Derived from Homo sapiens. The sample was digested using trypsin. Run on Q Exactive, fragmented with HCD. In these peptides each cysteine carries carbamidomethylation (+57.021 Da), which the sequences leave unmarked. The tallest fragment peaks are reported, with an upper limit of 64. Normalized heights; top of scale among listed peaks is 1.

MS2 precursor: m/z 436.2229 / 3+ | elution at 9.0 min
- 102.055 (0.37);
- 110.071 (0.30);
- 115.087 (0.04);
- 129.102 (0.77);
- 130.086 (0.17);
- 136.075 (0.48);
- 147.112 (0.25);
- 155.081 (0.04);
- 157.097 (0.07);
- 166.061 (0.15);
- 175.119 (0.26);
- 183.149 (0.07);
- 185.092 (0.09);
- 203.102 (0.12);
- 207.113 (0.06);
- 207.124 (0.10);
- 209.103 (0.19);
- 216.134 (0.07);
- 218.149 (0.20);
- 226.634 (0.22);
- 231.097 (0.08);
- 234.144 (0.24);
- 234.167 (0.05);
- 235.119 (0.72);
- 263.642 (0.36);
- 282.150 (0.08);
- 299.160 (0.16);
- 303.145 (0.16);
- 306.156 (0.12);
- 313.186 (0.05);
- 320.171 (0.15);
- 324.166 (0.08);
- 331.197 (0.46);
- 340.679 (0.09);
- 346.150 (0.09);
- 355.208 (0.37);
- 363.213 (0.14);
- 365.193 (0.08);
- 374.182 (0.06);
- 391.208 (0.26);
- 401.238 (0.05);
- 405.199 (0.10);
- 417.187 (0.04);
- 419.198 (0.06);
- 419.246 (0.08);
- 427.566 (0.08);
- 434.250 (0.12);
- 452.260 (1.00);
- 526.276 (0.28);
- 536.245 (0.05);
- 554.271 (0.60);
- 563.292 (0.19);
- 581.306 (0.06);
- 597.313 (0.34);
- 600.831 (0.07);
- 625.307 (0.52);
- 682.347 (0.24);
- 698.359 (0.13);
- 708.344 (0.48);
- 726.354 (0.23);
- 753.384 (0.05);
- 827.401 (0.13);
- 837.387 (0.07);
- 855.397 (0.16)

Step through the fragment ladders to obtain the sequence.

Taking the precursor at m/z 436.2229 with its charge of 3+, we get a neutral mass of 1305.647 Da.

y ladder, read from the C-terminal end, beginning with water plus a proton (19.018):
y1 147.112: +128.094 = K
y2 218.149: +71.037 = A
y3 355.208: +137.059 = H
y4 452.260: +97.052 = P
y5 581.306: +129.046 = E
y6 682.347: +101.041 = T
y7 753.384: +71.037 = A
Remainder from the last y ion to MH+: 553.27 = a stretch that the mass alone does not identify

The b series is read from the N-terminus and starts from a proton (1.007):
b2 320.171: +319.164 = a gap that fits R + Y (order open)
b3 391.208: +71.037 = A
b4 554.271: +163.063 = Y
b5 625.307: +71.036 = A
b6 726.354: +101.047 = T
b7 855.397: +129.043 = E

So far the sequence reads (319.164 Da)AYATEPHAK, with masses in place of the unread parts.

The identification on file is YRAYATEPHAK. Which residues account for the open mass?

319.164 Da is YR, whose residues add up to 319.164.
Peptide mass: 1305.647 Da (calculated).

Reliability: 99%
Peak labels:
imm E 102.055
imm H 110.071
y1-H2O 129.102
y1-NH3 130.086
imm Y 136.075
y1 147.112
internal TE-CO 203.102
internal PH-CO 207.124
internal HA 209.103
y2 218.149
y4^2+ 226.634
internal TE 231.097
internal PH 235.119
y5-H2O^2+ 282.150
b2-NH3 303.145
y8^3+ 306.156
b2 320.171
y3 355.208
a3 363.213
b3-NH3 374.182
b3 391.208
b7-H2O^2+ 419.198
y4-H2O 434.250
y4 452.260
a4 526.276
b4 554.271
y5-H2O 563.292
y5 581.306
a5 597.313
b5 625.307
y6 682.347
a6 698.359
b6-H2O 708.344
b6 726.354
y7 753.384
a7 827.401
b7-H2O 837.387
b7 855.397